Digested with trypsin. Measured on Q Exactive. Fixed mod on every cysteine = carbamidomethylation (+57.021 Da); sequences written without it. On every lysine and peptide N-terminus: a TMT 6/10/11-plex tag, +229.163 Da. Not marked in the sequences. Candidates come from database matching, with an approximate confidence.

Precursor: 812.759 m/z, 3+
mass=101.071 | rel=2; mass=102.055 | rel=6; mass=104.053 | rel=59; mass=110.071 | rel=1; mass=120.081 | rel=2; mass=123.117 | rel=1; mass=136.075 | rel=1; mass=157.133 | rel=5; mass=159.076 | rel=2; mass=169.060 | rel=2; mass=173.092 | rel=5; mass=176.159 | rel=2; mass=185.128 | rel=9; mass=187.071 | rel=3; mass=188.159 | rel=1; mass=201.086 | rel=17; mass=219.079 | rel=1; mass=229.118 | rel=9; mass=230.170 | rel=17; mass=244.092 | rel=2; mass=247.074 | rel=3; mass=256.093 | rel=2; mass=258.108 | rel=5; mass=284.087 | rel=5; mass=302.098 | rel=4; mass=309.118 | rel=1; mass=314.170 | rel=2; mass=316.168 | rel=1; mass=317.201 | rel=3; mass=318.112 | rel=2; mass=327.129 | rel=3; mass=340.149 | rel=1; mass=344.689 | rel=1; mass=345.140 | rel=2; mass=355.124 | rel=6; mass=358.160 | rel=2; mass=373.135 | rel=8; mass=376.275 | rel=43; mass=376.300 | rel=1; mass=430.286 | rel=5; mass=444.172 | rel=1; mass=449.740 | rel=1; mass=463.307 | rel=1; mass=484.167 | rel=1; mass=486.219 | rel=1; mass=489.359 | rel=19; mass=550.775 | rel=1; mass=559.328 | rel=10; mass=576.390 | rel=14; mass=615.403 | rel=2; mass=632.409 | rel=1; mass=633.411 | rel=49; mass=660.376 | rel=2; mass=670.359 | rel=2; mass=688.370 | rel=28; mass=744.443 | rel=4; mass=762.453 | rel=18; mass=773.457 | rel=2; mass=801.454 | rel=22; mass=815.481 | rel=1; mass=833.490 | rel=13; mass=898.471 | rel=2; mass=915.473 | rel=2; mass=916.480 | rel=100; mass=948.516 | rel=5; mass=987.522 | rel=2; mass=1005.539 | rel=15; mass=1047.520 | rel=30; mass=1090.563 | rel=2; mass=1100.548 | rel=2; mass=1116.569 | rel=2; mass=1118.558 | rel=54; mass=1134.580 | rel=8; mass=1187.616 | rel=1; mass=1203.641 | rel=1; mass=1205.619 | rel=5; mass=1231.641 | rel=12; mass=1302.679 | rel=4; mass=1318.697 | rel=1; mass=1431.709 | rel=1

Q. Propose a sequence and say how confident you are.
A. SLEEIDMALAEGDAEGSLK
Assignment confidence: 99%

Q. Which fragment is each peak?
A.
ion	m/z
imm. E	102.055
imm. M	104.053
int. AL-CO	157.133
int. EG-CO	159.076
int. EG-H2O	169.060
int. AE-CO	173.092
int. AL	185.128
int. EG	187.071
int. AE	201.086
int. DM-CO	219.079
int. ID	229.118
whole tag	230.170
int. GDA	244.092
int. DM	247.074
int. AEG	258.108
int. EGD-H2O	284.087
int. EGD	302.098
int. LAE	314.170
int. MAL	316.168
b1	317.201
int. DMA	318.112
int. EID-H2O	340.149
int. AEGS	345.140
int. EID	358.160
int. AEGD	373.135
y1	376.275
b2	430.286
y2	489.359
b3	559.328
y3	576.390
y4-H2O	615.403
y4	633.411
a4	660.376
b4-H2O	670.359
b4	688.370
y5-H2O	744.443
y5	762.453
a5	773.457
b5	801.454
y6-H2O	815.481
y6	833.490
b6-H2O	898.471
b6	916.480
y7	948.516
y8-H2O	987.522
y8	1005.539
b7	1047.520
a8	1090.563
b8-H2O	1100.548
y9-H2O	1116.569
b8	1118.558
y9	1134.580
y10-H2O	1187.616
a9	1203.641
y10	1205.619
b9	1231.641
b10	1302.679
y11	1318.697
b11	1431.709

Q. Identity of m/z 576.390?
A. That peak, m/z 576.390, is y3: the last 3 residues (SLK), charge 1+.

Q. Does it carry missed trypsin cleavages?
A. Missed sites: 0.

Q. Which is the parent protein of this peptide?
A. Outer dynein arm-docking complex subunit 4 (NEMVEDRAFT_v1g99563, A7S020), residues 283 to 301.

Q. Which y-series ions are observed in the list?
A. y1, y2, y3, y4, y5, y6, y7, y8, y9, y10 and y11.